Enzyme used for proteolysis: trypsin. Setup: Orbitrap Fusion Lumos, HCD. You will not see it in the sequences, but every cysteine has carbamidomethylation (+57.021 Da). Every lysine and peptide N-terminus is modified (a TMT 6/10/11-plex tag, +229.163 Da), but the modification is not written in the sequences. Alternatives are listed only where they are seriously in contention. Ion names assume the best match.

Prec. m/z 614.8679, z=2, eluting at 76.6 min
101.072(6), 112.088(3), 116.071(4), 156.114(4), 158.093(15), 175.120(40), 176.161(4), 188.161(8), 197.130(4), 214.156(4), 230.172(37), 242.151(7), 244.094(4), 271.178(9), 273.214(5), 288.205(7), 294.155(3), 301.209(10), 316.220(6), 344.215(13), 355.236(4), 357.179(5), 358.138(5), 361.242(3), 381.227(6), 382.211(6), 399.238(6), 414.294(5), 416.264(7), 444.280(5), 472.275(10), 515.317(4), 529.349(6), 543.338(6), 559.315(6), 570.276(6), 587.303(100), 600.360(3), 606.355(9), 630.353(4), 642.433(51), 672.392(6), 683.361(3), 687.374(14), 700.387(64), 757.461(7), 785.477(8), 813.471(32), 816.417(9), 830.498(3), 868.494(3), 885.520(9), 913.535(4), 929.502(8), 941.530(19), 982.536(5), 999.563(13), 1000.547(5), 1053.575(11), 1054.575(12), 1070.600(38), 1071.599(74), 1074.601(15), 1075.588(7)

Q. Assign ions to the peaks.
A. y1 175.12, y2 288.21, y3 416.26, y4 529.35, y5 642.43, y6 757.46, y7 885.52, b1 344.22, b2 472.28, b3 587.30, b4 700.39, b5 813.47, b6 941.53, y1-NH3 158.09, y2-NH3 271.18, y3-NH3 399.24, y7-NH3 868.49, b3-NH3 570.28, b4-NH3 683.36, a1 316.22, a2 444.28, a4 672.39, a5 785.48, a6 913.54, precursor-NH3++ 606.36, int IQ-CO 214.16, int IQ 242.15, int QD 244.09, int LIQ 355.24, int QDL 357.18, imm. Q 101.07, imm. R-NH3 112.09, cleaved tag 230.17

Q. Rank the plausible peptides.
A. NQDLIQLR
Posterior probability: 99%

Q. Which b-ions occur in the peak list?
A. b1, b2, b3, b4, b5 and b6.

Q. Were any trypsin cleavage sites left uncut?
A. No missed cleavages.

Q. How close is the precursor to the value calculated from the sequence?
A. Taking 614.8642 as the calculated m/z, the error equals +6.0 ppm.

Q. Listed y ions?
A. y1, y2, y3, y4, y5, y6 and y7.